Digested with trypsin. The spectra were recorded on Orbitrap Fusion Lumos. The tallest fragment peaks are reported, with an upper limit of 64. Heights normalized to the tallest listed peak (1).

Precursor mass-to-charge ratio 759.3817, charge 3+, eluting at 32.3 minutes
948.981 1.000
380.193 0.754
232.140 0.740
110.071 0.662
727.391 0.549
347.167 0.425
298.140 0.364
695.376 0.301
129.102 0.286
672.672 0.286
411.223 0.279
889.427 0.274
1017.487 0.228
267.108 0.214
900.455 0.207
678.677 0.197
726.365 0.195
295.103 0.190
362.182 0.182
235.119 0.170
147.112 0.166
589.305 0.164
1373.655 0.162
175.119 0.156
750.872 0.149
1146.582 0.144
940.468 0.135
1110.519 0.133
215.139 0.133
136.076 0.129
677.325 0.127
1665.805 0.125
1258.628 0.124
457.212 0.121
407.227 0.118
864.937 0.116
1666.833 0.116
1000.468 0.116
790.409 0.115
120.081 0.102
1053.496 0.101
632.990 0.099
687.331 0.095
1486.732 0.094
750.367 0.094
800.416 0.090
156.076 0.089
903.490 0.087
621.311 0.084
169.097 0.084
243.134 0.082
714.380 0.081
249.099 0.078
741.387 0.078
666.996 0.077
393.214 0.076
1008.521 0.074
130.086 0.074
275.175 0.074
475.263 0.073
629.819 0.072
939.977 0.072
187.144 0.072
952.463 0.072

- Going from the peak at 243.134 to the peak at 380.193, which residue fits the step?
  The distance between the peaks is 137.059, which fits the residue mass of histidine (H), 137.059.

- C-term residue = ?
  R, that is, arginine.

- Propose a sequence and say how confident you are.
  LEHPAELIDQIQYHNKN(deam)GR
Probability correct: 0.99

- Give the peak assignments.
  {"imm H": 110.071, "imm Y": 136.076, "internal PA": 169.097, "y1": 175.119, "a2": 215.139, "y2": 232.140, "internal HP": 235.119, "b2": 243.134, "internal EH-H2O": 249.099, "internal EH": 267.108, "internal PAE": 298.140, "y3": 347.167, "b3-H2O": 362.182, "b3": 380.193, "internal PAEL": 411.223, "y4": 475.263, "y5": 589.305, "y10-NH3++": 621.311, "y10++": 629.819, "y16+++": 632.990, "b6": 677.325, "y17+++": 678.677, "y11++": 687.331, "y6": 726.365, "b7": 790.409, "y13++": 800.416, "y14++": 864.937, "y7": 889.427, "y15++": 900.455, "b8": 903.490, "y16-H2O++": 939.977, "y16-NH3++": 940.468, "y16++": 948.981, "y8-NH3": 1000.468, "y8": 1017.487, "b10": 1146.582, "y10": 1258.628, "y11": 1373.655, "y12": 1486.732}